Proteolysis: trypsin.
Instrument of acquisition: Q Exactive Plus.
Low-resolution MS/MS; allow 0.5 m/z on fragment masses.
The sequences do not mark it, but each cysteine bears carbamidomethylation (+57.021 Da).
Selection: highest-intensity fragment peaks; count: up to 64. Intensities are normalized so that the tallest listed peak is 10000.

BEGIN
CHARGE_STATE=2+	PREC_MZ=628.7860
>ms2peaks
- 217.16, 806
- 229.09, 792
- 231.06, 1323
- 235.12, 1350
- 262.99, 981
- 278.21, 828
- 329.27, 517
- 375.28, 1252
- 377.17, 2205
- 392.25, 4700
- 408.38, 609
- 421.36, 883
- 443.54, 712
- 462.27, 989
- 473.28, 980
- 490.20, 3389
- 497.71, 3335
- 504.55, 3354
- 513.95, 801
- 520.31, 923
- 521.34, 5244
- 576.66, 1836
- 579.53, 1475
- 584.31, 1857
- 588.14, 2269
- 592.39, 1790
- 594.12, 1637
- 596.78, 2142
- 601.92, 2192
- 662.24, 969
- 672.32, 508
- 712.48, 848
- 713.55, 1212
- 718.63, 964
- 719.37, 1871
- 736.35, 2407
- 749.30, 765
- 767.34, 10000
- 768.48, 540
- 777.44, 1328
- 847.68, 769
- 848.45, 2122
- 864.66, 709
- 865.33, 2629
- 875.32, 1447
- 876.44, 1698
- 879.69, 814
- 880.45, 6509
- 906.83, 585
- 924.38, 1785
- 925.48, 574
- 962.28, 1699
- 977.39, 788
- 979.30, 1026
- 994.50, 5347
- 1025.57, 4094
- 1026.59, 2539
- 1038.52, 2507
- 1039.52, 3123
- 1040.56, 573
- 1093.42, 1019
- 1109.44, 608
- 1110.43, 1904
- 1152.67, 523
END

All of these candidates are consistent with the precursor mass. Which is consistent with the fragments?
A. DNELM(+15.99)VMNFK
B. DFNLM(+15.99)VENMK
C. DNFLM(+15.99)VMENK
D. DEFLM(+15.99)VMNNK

B, namely DFNLM(+15.99)VENMK.

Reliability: 0.99
Explained peaks:
y2 278.21
y3 392.25
y4 521.34
y6 767.34
y7 880.45
y8 994.50
y8^2+ 497.71
b2 262.99
b3 377.17
b4 490.20
b6 736.35
b7 865.33
b8 979.30
b9 1110.43
y6-H2O 749.30
y8-NH3 977.39
b4-NH3 473.28
b6-NH3 719.37
b7-NH3 848.45
b9-NH3 1093.42
a2 235.12
a4 462.27
y3-NH3 or y6-H2O^2+ 375.28
y6 isotope 768.48